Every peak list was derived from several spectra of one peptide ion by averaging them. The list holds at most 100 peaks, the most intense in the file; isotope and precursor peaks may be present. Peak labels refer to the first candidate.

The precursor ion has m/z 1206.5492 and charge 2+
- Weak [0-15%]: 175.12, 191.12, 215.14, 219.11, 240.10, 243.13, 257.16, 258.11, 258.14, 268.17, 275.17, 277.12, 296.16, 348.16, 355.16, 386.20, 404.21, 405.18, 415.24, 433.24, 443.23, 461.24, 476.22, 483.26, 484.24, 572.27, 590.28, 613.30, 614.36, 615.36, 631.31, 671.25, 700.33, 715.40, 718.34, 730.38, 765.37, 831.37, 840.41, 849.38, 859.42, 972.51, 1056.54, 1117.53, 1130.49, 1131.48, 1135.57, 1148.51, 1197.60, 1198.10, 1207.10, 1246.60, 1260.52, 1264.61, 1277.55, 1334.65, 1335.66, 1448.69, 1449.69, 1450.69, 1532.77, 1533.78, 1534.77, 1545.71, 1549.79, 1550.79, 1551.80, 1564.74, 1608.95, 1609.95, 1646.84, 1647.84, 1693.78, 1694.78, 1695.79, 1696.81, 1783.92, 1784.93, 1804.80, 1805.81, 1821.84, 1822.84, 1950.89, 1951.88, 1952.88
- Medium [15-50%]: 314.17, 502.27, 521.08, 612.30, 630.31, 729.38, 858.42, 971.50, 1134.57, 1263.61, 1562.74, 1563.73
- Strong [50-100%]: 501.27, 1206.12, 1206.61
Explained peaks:
ion	m/z
y2	275.17
y3	404.21
y4	501.27
y5	630.31
y6	729.38
y7	858.42
y8	971.50
y9	1134.57
y10	1263.61
y11	1334.65
y12	1448.69
b2	243.13
b3	314.17
b4	461.24
b5	590.28
b6	718.34
b7	849.38
y2-H2O	257.16
y2-NH3	258.14
y3-H2O	386.20
y4-H2O	483.26
y4-NH3	484.24
y5-H2O	612.30
y7-H2O	840.41
y9-NH3	1117.53
y13-H2O	1545.71
y15-H2O	1804.80
b3-H2O	296.16
b4-H2O	443.23
b5-H2O	572.27
b6-H2O	700.33
b7-H2O	831.37
b10-H2O	1131.48
b11-H2O	1260.52
a2	215.14
a4	433.24
internal AF-CO	191.12
internal AF	219.11
internal EQ-H2O	240.10
internal EQ	258.11
internal FE	277.12
internal AFE	348.16
internal PEQ	355.16
internal FEQ	405.18
internal AFEQ	476.22
y4 M+1	502.27
y5-H2O M+1	613.30
y5 M+1	631.31
y6 M+1	730.38
y7 M+1	859.42
y8 M+1	972.51
y9 M+1	1135.57
y10 M+1	1264.61
y11 M+1	1335.66
y12 M+1	1449.69
y12 M+2	1450.69
y15-H2O M+1	1805.81
Putative IDs:
- ELAFEQMN[Deamidated]NAEYIEVEPEQK | uncertain, 55%
- ELAFEQMNN[Deamidated]AEYIEVEPEQK | uncertain, 45%
Source protein: ATP-dependent RNA helicase RhlB (rhlB, P0A8J8)

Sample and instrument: The sample is from Escherichia coli. Which fragmentation method? HCD.